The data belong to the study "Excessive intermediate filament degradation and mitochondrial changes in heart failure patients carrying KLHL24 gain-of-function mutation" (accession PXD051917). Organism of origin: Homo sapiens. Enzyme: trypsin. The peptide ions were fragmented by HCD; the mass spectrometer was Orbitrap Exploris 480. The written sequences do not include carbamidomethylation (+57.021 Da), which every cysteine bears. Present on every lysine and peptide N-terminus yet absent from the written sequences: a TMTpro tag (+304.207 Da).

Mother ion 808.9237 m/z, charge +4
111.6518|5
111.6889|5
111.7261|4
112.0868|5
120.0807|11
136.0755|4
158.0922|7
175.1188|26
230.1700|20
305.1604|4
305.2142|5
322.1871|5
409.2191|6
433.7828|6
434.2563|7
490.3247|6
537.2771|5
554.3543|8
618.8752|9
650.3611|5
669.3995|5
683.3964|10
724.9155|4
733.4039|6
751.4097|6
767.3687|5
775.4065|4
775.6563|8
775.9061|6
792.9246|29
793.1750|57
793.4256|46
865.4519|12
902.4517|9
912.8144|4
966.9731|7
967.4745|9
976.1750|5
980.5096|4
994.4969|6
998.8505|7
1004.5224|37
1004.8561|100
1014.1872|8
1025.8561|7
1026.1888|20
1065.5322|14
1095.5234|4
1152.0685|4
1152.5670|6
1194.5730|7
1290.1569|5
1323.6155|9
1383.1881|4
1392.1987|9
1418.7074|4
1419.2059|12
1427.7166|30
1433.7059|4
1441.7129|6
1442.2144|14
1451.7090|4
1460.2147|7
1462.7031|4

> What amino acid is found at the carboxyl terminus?
Arginine, i.e. R.

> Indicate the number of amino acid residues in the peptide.
It has 21 residues.

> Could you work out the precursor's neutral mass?
3231.666 Da = 4 × (m/z − 1.00728).

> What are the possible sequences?
EKLQEEM[Oxidation]LQREEAENTLQSFR 99%

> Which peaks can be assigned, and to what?
imm. R-NH3	112.0868
imm. F	120.0807
y1-NH3	158.0922
y1	175.1188
y2-NH3	305.1604
whole tag	305.2142
y2	322.1871
y3	409.2191
b2^2	433.7828
b1	434.2563
b3^2	490.3247
y4	537.2771
b4^2	554.3543
b5^2	618.8752
y5	650.3611
b6^2	683.3964
y6-H2O	733.4039
y6	751.4097
p-CH4SO^4	792.9246
p-CH4SO^4 iso1	793.1750
p-CH4SO^4 iso2	793.4256
y7	865.4519
y8	994.4969
y9	1065.5322
y10	1194.5730
y11	1323.6155
y12-NH3	1462.7031

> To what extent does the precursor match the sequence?
Theoretical m/z = 808.9245, thus error = -1.0 ppm.

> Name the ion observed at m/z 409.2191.
Peak at m/z 409.2191, assigned y3: the last 3 residues (SFR), charge 1+.

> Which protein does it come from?
Vimentin (VIM, P08670), residues 187 to 207.

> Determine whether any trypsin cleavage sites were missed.
Total missed: 2 (after K2 and R10).